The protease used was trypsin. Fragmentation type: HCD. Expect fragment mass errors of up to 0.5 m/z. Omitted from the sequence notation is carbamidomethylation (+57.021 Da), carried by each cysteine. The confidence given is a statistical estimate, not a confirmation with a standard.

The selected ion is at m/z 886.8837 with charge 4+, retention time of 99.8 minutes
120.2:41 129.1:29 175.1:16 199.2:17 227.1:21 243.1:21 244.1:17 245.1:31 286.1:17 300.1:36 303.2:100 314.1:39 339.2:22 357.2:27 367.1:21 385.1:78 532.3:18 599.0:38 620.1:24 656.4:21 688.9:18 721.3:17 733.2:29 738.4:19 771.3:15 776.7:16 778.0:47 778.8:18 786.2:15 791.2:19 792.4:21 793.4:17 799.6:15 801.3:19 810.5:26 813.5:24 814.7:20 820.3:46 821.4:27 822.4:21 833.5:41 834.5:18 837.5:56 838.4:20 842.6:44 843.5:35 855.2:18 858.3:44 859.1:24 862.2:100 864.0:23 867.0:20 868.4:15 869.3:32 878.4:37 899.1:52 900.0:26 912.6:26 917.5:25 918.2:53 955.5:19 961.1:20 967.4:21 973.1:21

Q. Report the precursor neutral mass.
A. Taking the proton mass 1.00728 off the m/z and then multiplying by 4 gives 3543.506 Da.

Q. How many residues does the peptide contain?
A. It contains 29 residues.

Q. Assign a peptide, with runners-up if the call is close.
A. {"EDSAFDEYCNKNQFLENEDTKFSLSDDQR": "99%"}

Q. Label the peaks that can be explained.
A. 303.2 y2, 385.1 b4-H2O, 899.1 y15 2+, 778.0 y13 2+, 820.3 y7, 842.6 y14 2+, 120.2 imm(F), 314.1 b3-H2O, 599.0 y10 2+, 245.1 b2, 733.2 y6, 821.4 y7 13C, 620.1 y5, 967.4 y8, 656.4 y11 2+, 801.3 b13 2+, 532.3 b5-H2O, 286.1 y2-NH3, 175.1 y1

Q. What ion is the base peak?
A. The peak at m/z 303.2 comes from y2, that is, the last 2 residues (QR), charge 1+.